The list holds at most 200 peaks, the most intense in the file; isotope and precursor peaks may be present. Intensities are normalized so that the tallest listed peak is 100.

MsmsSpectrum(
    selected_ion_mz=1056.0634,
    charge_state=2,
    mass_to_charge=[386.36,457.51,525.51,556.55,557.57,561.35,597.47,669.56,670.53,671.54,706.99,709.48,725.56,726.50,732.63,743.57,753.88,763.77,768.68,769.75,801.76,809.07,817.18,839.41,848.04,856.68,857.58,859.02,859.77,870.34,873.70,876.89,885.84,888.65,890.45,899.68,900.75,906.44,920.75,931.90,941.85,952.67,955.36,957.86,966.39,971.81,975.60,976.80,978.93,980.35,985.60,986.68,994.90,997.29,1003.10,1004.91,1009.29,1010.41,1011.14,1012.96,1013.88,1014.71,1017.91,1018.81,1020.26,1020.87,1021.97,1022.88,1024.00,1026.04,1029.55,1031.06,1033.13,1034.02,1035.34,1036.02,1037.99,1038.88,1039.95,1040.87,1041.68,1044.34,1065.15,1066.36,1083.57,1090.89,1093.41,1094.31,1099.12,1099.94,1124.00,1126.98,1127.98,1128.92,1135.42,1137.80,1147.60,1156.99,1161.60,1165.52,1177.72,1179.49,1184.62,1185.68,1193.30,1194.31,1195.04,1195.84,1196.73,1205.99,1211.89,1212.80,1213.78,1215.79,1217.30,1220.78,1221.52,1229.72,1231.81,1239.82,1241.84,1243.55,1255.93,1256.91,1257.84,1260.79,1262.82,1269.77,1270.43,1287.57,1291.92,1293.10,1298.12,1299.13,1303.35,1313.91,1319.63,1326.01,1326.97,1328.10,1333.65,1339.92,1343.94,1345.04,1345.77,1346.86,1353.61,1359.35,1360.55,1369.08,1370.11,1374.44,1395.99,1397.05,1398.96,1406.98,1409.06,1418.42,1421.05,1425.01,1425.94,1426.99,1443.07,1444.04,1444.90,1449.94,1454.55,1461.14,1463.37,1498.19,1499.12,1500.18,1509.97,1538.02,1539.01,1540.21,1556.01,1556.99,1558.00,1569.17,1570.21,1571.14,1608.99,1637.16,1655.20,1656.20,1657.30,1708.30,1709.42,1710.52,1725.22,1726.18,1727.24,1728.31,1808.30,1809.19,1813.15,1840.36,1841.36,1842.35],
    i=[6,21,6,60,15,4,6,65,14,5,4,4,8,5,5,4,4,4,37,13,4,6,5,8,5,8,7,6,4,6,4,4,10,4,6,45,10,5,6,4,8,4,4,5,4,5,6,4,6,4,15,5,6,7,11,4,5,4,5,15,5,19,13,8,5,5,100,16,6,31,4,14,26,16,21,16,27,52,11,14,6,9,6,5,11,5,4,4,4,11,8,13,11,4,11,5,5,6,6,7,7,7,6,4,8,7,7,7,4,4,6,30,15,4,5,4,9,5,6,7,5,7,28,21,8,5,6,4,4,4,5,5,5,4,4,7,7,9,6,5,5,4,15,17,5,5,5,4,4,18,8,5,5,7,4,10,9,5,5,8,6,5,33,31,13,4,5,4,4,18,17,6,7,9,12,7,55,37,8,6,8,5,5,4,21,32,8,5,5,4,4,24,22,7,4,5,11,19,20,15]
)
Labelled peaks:
386.36	y3
457.51	y4
556.55	y5
669.56	y6
768.68	y7
899.68	y8
1012.96	y9
1126.98	y10
1255.93	y11
1369.08	y12
743.57	b8
856.68	b9
985.60	b10
1212.80	b12
1343.94	b13
1443.07	b14
1556.01	b15
1655.20	b16
1726.18	b17
525.51	b6-H2O
725.56	b8-H2O
1195.84	b12-NH3
1425.01	b14-H2O
1538.02	b15-H2O
1539.01	b15-NH3
1637.16	b16-H2O
557.57	y5 13C
670.53	y6 13C
769.75	y7 13C
900.75	y8 13C
986.68	b10 13C
1013.88	y9 13C
1127.98	y10 13C
1196.73	b12-NH3 13C
1213.78	b12 13C
1256.91	y11 13C
1370.11	y12 13C
1444.04	b14 13C
1540.21	b15-NH3 13C
1556.99	b15 13C
1727.24	b17 13C
Putative peptide: AGELTAAELENLMVIVANPR
ID confidence: almost certain
Modifications: none
Molecular formula: C91H155N25O30S
Intensity explained: 38%
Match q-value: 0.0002
Neutral mass: 2110.112 Da

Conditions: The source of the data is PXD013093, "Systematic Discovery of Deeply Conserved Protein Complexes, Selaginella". Sample species: Selaginella moellendorffii. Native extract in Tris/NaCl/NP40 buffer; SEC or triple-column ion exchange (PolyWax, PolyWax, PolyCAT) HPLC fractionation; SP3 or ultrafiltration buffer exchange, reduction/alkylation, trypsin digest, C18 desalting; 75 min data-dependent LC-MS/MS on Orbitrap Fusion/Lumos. Experimental condition: run type: fraction series; material: green tissue; extract: native protein extract, size exclusion chromatography; fraction: SEC fraction 06. Protein digestion was performed with trypsin. The instrument in this experiment was Orbitrap Fusion Lumos. Fragment tolerance: 0.5 m/z.